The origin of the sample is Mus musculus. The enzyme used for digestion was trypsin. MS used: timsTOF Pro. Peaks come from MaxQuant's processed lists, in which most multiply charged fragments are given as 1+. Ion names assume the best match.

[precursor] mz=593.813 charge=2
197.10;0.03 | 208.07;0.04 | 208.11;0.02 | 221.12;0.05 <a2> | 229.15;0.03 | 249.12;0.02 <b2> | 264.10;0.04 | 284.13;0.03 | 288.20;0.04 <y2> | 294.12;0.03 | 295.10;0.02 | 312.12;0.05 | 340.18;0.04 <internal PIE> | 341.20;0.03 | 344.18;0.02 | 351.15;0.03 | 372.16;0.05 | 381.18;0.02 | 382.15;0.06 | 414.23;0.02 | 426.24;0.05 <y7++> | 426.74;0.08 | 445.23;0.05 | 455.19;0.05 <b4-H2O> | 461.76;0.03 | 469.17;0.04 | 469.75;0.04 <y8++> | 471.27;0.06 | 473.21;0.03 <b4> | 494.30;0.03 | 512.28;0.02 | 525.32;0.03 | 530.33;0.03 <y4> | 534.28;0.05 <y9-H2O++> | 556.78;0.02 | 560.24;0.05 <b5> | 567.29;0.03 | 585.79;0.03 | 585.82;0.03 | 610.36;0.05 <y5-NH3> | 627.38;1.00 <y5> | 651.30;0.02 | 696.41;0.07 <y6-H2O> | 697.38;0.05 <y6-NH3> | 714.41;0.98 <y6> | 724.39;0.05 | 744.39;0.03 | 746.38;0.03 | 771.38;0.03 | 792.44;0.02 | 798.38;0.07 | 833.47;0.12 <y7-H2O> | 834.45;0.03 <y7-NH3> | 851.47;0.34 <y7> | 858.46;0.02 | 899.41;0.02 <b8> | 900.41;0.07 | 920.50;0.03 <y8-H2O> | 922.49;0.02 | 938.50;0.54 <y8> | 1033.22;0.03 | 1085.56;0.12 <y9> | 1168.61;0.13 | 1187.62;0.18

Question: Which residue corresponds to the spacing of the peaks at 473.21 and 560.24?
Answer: The residue mass of serine (S) is 87.03, which matches the gap of 87.03.

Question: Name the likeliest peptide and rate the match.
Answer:
  TFSHSPIELR (0.99)

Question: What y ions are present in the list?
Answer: y2, y4, y5, y6, y7, y8 and y9.

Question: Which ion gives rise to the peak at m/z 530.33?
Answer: The peak at m/z 530.33 belongs to y4, i.e. the last 4 residues (IELR), charge 1+.

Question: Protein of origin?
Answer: Cysteine-rich secretory protein 3 (Crisp3, Q03402), residues 81 to 90; number of other genes with the same peptide: 1.